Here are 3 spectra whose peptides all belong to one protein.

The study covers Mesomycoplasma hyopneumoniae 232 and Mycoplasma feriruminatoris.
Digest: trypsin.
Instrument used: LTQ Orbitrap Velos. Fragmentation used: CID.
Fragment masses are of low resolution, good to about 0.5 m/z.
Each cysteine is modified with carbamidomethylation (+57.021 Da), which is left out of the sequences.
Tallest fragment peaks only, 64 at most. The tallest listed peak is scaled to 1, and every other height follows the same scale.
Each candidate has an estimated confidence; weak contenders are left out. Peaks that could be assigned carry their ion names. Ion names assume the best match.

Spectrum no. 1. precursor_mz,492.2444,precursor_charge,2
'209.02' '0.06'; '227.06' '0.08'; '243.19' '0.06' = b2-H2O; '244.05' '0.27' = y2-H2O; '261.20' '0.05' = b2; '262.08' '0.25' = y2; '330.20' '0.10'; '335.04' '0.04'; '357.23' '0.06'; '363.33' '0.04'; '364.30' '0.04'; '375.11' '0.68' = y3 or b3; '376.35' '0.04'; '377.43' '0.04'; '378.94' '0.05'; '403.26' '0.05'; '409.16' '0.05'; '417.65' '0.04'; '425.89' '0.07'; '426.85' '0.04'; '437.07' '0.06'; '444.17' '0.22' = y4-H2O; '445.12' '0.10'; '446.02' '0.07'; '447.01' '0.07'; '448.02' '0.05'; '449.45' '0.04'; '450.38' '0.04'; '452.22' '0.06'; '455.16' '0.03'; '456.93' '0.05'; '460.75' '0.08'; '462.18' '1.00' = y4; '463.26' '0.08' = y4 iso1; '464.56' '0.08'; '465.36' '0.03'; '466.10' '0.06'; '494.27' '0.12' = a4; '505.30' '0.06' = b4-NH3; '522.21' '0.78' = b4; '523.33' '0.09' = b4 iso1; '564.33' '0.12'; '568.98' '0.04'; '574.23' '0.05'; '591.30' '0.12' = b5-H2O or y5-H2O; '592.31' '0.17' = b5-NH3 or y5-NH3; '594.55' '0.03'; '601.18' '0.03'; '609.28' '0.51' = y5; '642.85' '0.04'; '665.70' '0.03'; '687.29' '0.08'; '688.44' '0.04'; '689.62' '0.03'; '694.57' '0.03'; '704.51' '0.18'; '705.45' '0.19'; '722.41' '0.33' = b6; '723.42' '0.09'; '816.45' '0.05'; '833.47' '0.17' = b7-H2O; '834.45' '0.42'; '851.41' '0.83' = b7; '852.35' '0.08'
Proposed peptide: LFNFSLEN (0.99)

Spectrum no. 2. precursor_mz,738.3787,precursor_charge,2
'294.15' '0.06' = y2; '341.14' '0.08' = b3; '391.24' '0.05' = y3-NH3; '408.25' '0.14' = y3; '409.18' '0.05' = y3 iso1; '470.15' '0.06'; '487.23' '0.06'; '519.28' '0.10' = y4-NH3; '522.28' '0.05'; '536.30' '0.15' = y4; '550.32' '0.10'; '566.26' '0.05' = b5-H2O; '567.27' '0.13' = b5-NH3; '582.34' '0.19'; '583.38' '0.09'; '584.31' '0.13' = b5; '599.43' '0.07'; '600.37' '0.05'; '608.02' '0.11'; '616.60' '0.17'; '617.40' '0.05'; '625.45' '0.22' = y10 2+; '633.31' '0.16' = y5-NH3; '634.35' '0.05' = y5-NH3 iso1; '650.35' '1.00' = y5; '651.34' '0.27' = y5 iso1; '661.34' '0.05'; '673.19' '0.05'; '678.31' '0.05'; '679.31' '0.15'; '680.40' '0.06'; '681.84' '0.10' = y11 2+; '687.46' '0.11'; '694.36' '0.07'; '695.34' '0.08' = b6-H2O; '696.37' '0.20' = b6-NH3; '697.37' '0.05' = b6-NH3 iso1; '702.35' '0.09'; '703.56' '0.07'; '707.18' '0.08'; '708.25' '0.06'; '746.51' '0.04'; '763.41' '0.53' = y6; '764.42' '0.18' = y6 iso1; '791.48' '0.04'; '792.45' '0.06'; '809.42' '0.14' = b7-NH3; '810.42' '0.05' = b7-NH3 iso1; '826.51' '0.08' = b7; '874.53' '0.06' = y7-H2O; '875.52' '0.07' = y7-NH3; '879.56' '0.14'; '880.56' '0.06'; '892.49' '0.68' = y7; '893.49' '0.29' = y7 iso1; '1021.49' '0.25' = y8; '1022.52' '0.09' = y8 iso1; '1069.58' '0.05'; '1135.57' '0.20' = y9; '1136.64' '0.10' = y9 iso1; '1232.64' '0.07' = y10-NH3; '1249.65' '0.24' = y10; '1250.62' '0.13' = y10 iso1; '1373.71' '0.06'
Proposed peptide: LLNNEEINQNFK (0.99)

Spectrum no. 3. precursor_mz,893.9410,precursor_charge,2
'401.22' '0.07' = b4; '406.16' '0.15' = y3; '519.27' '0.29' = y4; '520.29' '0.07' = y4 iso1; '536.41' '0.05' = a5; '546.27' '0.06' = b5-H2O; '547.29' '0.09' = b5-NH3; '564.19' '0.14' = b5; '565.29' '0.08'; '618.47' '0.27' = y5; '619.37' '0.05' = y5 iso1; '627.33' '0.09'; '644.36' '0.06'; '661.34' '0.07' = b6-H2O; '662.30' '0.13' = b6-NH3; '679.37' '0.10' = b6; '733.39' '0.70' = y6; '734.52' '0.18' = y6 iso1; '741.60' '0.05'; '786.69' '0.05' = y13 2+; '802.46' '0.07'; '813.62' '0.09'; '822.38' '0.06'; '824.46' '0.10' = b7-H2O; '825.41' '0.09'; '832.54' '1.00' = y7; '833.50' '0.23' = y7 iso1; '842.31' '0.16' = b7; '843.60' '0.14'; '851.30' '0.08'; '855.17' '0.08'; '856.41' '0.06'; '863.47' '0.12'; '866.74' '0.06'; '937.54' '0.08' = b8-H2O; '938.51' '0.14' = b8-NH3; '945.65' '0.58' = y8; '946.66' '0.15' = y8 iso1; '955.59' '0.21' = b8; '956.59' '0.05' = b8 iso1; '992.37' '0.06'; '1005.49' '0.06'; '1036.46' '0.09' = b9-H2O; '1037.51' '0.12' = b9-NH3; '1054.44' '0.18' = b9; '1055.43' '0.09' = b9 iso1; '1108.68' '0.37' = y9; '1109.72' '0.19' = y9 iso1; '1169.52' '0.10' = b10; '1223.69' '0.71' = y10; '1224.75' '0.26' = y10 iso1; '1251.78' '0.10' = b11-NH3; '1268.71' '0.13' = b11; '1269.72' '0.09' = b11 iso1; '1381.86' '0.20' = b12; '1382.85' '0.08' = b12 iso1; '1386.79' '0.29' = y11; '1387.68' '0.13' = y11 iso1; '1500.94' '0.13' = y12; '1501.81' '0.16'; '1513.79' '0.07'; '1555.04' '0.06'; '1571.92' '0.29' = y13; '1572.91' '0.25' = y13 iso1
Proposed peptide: SQANYDYIVDVLMQK (0.99)

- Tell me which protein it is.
  ATPase dynein-related AAA domain-containing protein (mhp696, Q5ZZL2, Mesomycoplasma hyopneumoniae).

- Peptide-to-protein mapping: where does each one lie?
  LLNNEEINQNFK (32-43), SQANYDYIVDVLMQK (248-262), LFNFSLEN (542-549).

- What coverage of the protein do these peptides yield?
  Together they cover 35 out of 867 residues (4%).